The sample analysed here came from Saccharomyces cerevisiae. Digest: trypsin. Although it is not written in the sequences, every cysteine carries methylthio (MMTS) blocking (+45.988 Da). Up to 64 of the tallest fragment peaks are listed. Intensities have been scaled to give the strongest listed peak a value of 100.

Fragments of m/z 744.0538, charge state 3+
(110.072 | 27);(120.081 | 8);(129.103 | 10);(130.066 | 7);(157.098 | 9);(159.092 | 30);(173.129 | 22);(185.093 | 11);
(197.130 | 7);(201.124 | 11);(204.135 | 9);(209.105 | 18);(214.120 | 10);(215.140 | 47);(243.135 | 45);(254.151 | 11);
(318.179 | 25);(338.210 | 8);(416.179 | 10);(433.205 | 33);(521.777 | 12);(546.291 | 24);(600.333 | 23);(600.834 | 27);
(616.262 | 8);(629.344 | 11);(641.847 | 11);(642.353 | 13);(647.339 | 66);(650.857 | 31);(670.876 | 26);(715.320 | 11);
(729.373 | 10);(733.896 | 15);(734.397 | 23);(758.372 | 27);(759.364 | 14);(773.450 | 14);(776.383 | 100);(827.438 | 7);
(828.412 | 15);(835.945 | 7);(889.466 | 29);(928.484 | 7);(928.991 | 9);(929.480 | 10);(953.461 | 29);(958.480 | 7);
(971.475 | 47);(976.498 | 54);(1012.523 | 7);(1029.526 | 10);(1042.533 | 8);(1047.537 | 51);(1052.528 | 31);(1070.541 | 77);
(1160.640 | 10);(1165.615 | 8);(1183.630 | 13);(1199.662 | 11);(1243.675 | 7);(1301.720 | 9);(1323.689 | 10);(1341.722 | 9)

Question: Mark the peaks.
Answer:
y1-H2O 129.10
int(SI-CO) 173.13
int(SI) 201.12
y2 204.14
a2 215.14
b2 243.14
y3 318.18
b3-H2O 338.21
y4-NH3 416.18
y4 433.21
y5 546.29
y6 647.34
y7-H2O 758.37
y7-NH3 759.36
y7 776.38
y8 889.47
b8-H2O 953.46
y9-H2O 958.48
b8 971.48
y9 976.50
y10-H2O 1029.53
b19++ 1042.53
y10 1047.54
b9-H2O 1052.53
b9 1070.54
b10-H2O 1165.62
b10 1183.63
b12-H2O 1323.69

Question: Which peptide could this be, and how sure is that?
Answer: ELIEQDKDVIASIETLDNGK (confidence 0.99)